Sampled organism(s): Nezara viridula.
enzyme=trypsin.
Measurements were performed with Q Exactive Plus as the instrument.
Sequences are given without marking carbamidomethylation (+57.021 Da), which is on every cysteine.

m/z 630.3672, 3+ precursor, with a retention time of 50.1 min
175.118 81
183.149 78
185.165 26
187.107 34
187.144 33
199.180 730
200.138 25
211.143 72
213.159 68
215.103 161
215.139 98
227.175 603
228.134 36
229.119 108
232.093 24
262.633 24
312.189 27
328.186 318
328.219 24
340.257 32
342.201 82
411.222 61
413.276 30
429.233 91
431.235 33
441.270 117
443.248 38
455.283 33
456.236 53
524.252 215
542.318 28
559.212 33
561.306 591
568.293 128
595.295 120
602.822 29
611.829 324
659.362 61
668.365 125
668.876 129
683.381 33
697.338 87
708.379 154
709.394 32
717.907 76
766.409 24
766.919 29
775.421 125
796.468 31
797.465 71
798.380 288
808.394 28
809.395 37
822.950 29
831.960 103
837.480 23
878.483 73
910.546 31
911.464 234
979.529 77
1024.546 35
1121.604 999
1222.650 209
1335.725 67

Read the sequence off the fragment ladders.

The neutral mass calculated from the precursor m/z 630.3672 and charge 3+ is 1888.080 Da.

The y ions, taken from the C-terminus, build up from water plus a proton (19.018):
y1 175.118: +156.100 = R
y3 431.235: +256.117 = possibly Q + Q
y4 568.293: +137.058 = H
y5 697.338: +129.045 = E
y6 798.380: +101.042 = T
y7 911.464: +113.084 = L/I
y8 1024.546: +113.082 = L/I
y9 1121.604: +97.058 = P
y10 1222.650: +101.046 = T
y11 1335.725: +113.075 = L/I
Final y -> MH+: 553.36 = an unread stretch

b series read N-terminus first; origin at a proton (1.007):
b2 227.175: +226.168 = possibly L/I + L/I
b3 340.257: +113.082 = L/I
b4 455.283: +115.026 = D

Between the cleavages of b 455.283 and y 1335.725, by the precursor mass: 99.09 = V

Result: [gap 226.168]LDVLTPLLTEH[gap 256.117]R, incomplete where a mass is shown. Mass does not tell L from I, so L stands for either.

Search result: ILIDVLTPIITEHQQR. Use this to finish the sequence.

- IL: calculated 226.168, observed 226.168
- QQ: calculated 256.117, observed 256.117
Calculated mass 1888.078 Da; observed 1888.080 Da.

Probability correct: 0.99
What each peak is: 175.118 y1 | 183.149 internal PI-CO | 185.165 internal VL-CO | 187.107 internal DV-CO | 187.144 internal LT-CO | 199.180 a2 | 211.143 internal PI | 213.159 internal VL | 215.103 internal DV | 215.139 internal LT | 227.175 b2 | 229.119 internal ID | 312.189 internal LTP | 328.186 internal IDV | 328.219 internal IIT | 340.257 b3 | 342.201 internal LID | 429.233 internal DVLT | 431.235 y3 | 441.270 internal LIDV | 455.283 b4 | 456.236 y7^2+ | 561.306 y9^2+ | 568.293 y4 | 602.822 y10-H2O^2+ | 611.829 y10^2+ | 659.362 y11-H2O^2+ | 668.365 y11^2+ | 697.338 y5 | 709.394 y12-NH3^2+ | 717.907 y12^2+ | 766.409 y13-H2O^2+ | 775.421 y13^2+ | 798.380 y6 | 822.950 y14-H2O^2+ | 831.960 y14^2+ | 911.464 y7 | 1024.546 y8 | 1121.604 y9 | 1222.650 y10 | 1335.725 y11